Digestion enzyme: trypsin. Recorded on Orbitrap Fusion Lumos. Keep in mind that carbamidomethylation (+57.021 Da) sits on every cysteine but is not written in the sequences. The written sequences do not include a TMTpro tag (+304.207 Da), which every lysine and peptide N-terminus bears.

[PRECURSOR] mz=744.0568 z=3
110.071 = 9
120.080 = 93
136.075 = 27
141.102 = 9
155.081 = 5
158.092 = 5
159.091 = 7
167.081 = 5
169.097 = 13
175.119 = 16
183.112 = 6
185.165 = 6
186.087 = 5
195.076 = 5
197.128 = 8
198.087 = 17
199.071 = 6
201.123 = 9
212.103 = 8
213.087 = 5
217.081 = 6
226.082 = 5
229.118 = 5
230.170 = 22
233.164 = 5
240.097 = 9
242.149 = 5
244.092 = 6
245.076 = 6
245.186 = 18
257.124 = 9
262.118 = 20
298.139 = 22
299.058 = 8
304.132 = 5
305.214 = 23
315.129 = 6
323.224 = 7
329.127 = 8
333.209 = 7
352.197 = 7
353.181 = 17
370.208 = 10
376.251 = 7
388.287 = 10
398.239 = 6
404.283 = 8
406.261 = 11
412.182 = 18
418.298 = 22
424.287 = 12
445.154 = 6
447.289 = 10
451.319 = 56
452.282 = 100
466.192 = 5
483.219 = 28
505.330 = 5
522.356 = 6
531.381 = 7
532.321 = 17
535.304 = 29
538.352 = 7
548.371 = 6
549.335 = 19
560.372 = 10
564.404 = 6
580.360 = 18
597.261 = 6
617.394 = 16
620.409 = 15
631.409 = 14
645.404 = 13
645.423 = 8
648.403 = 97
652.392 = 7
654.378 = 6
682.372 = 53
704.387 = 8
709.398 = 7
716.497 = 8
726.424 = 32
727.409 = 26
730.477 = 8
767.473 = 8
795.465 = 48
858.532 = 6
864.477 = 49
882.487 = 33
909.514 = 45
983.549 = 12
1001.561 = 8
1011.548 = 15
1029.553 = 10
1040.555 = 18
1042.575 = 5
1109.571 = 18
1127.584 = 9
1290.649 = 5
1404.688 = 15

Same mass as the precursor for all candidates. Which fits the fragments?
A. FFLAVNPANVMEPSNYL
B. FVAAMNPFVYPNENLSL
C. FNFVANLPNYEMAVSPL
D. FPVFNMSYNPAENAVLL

The answer is D.

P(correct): 99%
Assigned peaks: [(120.080, "imm. F"), (136.075, "imm. Y"), (245.186, "y2"), (298.139, "int PAE"), (305.214, "cleaved tag"), (315.129, "int AEN"), (398.239, "int NAVL"), (412.182, "int NPAE"), (424.287, "a1"), (452.282, "b1"), (483.219, "int PAENA"), (549.335, "b2"), (620.409, "a3"), (648.403, "b3"), (767.473, "a4"), (795.465, "b4"), (909.514, "b5"), (1040.555, "b6"), (1109.571, "b7-H2O"), (1127.584, "b7"), (1290.649, "b8"), (1404.688, "b9")]